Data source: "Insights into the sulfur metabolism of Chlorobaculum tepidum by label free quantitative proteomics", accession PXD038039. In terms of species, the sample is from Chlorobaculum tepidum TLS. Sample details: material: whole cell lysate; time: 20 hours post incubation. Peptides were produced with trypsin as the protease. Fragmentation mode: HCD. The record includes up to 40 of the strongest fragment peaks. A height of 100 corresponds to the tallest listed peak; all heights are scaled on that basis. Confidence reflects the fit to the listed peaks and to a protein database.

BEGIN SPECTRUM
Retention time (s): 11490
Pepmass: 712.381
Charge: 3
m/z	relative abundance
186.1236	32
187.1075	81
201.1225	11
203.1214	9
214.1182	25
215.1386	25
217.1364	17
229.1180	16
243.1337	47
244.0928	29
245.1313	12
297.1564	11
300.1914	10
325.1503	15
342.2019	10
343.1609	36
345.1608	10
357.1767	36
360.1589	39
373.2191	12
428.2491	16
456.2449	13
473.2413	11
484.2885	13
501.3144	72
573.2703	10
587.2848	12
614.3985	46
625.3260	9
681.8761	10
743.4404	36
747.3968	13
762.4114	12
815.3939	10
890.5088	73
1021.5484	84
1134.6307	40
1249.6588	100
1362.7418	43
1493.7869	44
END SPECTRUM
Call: SVLENVMIDIMFELPTRK 99%
Chemical formula: C95H159N23O28S2; Bonds covered: 11 of 17; Order taken from the database: S1-V2, E4-V6, P15-K18
Assigned peaks: 1249.66 y10; 1021.55 y8; 187.11 b2; 890.51 y7; 501.31 y4; 243.13 int LE; 614.40 y5; 1493.79 y12; 1362.74 y11; 1134.63 y9; 360.16 int MID; 743.44 y6; 343.16 int ENV; 357.18 int LEN; 186.12 int NV-CO; 244.09 int EN; 214.12 int NV; 215.14 int LE-CO; 217.14 int MI-CO; 229.12 int ID; 325.15 int ENV-H2O; 747.40 y12^2+; 484.29 y4-NH3; 456.24 int VLEN; 245.13 int MI; 473.24 int MIDI; 201.12 int ID-CO; 345.16 int NVM; 681.88 y11^2+; 342.20 int VLE; 300.19 b3